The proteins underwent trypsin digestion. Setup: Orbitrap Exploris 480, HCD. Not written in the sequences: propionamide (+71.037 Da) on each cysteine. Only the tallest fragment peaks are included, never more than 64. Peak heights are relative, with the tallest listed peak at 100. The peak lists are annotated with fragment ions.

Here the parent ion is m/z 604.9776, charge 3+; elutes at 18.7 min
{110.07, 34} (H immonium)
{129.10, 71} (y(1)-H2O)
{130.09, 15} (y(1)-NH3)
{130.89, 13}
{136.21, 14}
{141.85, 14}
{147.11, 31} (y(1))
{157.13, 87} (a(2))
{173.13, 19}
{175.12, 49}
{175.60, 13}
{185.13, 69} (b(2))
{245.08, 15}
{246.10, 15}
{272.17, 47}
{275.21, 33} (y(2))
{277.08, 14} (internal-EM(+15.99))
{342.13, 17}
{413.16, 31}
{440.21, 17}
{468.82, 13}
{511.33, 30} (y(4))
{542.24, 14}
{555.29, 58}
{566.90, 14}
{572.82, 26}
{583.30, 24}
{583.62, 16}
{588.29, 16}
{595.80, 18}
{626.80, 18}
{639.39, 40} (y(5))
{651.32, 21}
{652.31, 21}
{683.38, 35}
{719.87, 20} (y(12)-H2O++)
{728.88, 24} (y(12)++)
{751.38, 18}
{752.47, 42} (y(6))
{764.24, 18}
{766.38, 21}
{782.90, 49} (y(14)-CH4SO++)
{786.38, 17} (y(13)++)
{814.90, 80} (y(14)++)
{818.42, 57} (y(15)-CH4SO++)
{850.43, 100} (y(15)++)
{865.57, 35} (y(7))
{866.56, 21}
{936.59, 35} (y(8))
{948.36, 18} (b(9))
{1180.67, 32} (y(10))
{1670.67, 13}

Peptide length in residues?
Length: 16 residues.

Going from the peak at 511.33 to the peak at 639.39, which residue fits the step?
The spacing of 128.06 matches glutamine (Q), whose residue mass is 128.06.

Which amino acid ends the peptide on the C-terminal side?
Lysine, K.

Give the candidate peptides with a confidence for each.
IAGDEM(+15.99)DEAIIQHVKK
Est. probability: 0.99

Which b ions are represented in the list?
b2 and b9.

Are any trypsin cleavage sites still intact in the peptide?
No cut occurred after K15, so the count is 1.